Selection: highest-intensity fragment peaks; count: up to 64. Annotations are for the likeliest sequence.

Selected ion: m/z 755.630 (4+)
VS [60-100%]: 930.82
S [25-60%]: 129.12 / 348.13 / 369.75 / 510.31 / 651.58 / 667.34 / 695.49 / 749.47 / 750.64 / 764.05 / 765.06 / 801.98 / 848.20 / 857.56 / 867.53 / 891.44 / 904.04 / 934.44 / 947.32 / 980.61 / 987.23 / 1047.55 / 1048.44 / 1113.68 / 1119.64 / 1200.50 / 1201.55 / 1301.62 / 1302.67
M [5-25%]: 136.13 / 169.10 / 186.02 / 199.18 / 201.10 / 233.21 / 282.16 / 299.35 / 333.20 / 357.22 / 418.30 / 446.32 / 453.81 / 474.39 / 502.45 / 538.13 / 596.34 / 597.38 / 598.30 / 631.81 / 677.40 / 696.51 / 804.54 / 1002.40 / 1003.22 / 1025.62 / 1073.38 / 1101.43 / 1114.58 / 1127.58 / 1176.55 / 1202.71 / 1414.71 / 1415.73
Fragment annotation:
- y1-H2O, 129.12
- imm Y, 136.13
- a2, 201.10
- b3, 357.22
- y13 3+, 510.31
- y11 2+, 651.58
- b5, 667.34
- y6, 749.47
- y16 2+, 930.82
- b8, 934.44
- y17 2+, 987.23
- b9, 1047.55
- y9, 1113.68
- y9 M+1, 1114.58
- y10, 1200.50
- y10 M+1, 1201.55
- y11, 1301.62
- y11 M+1, 1302.67
- y12, 1414.71
- y12 M+1, 1415.73
First choice: VEKM[+15.9949]YVPALIFGQLLTSSNYDDDEKK - high
Chemical formula: C135H211N31O45S | Calculated monoisotopic mass: 3018.4896 Da | Share of listed intensity explained: 37% | Backbone bonds with an ion: 11 of 25 | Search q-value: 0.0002 | Source protein: DNA topoisomerase 2-alpha (TOP2A, P11388)

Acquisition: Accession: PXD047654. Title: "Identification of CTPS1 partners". Organism(s): Homo sapiens. Conditions of this sample: strain: HEK293T; material: cells; extract: GFP-Trap immunoprecipitate, on-bead tryptic digest. Protein cleavage by trypsin. Acquisition details: instrument Orbitrap Fusion, fragmentation HCD. The fragment scans are low resolution (about ±0.5 m/z).